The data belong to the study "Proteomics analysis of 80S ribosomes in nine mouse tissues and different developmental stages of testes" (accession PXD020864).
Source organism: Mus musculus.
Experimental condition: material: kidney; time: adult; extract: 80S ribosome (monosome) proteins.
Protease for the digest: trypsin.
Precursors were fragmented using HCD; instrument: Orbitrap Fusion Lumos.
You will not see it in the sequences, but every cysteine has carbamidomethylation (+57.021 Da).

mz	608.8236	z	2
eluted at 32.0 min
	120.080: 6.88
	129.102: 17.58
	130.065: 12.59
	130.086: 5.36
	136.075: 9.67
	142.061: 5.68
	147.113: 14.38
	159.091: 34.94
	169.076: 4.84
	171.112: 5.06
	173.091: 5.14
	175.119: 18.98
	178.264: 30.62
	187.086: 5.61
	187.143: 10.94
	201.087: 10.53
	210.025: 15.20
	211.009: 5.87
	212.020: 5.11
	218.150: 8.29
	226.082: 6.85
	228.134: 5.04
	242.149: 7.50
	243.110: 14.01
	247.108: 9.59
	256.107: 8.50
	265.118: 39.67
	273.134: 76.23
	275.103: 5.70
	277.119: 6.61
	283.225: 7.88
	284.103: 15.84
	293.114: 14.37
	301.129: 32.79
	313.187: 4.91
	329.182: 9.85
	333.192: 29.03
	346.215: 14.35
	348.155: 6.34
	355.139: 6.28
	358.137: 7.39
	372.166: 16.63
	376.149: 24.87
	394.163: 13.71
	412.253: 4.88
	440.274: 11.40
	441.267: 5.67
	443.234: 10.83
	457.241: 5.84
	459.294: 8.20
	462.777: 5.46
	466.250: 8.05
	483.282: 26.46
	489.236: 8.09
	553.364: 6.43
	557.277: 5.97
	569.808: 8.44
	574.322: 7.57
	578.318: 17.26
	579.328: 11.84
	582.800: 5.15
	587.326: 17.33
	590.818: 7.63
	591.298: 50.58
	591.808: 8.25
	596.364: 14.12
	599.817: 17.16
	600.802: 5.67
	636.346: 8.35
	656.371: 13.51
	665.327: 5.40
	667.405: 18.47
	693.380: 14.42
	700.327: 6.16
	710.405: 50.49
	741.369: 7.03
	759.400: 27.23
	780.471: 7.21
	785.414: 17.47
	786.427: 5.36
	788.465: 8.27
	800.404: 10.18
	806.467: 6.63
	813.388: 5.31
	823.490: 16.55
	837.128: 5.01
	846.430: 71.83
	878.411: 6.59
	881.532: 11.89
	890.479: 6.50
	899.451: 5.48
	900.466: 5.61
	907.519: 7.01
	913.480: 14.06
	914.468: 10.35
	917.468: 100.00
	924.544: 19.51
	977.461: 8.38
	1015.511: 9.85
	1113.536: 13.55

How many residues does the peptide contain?
9 residues.

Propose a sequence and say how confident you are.
EYTINIHK(carb)R (90%)

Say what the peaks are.
Imm-Y (136.075) | y1 (175.119) | a2 (265.118) | b2-H2O (275.103) | b2 (293.114) | TIN internal (329.182) | y2 (346.215) | b3-H2O (376.149) | b3 (394.163) | y6++ (412.253) | y7++ (462.777) | y3-NH3 (466.250) | y3 (483.282) | b4-H2O (489.236) | y4-NH3 (579.328) | y4 (596.364) | precursor-H2O++ (599.817) | y5-NH3 (693.380) | y5 (710.405) | y6-NH3 (806.467) | y6 (823.490) | y7-NH3 (907.519) | y7 (924.544)

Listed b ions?
b2 and b3.